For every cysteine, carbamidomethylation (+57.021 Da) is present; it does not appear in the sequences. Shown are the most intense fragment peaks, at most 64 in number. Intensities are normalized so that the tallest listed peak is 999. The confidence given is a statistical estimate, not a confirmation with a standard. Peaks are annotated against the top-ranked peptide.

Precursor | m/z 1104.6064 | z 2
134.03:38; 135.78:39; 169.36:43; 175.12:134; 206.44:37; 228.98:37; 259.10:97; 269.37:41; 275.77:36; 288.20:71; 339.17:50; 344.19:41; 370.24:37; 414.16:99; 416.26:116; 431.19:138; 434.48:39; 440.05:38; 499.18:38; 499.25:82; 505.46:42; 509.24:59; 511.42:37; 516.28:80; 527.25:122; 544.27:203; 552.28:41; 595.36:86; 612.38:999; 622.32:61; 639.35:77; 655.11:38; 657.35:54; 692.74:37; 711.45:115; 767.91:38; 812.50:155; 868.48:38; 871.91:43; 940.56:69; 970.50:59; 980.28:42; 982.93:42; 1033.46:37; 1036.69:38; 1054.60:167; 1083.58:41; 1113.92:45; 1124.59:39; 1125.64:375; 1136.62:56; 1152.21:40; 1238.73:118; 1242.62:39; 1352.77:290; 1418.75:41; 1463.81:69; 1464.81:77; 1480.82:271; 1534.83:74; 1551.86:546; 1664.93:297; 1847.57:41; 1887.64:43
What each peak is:
175.12  y1
259.10  internal SGN
288.20  y2
414.16  b5-NH3
416.26  y3
431.19  b5
516.28  a6
527.25  b6-NH3
544.27  b6
595.36  y5-NH3
612.38  y5
639.35  b7-H2O
657.35  b7
711.45  y6
812.50  y7
940.56  y8
970.50  b10
1054.60  y9
1083.58  b11
1125.64  y10
1136.62  b12-H2O
1238.73  y11
1352.77  y12
1480.82  y13
1534.83  y14-NH3
1551.86  y14
1664.93  y15
Putative IDs:
- TASGNILAQNLANQTVPVQIR: 0.99
PTMs: none | Mass error: -1.8 ppm | Share of listed intensity explained: 75% | Bonds covered: 15 of 20 | Protein: Transcription factor Sp4 (SP4, Q02446) | Residues: 214-234 | Protein's organism: Homo sapiens | Neutral mass: 2207.198 Da | Stretches of unproven order: T1-N5, P17-V18

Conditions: The specimen is from Homo sapiens. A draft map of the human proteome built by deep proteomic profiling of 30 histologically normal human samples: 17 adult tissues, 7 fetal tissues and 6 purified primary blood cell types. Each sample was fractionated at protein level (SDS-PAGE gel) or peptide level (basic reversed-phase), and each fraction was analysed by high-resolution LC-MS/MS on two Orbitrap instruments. Proteins were digested with trypsin. Which fragmentation method? HCD.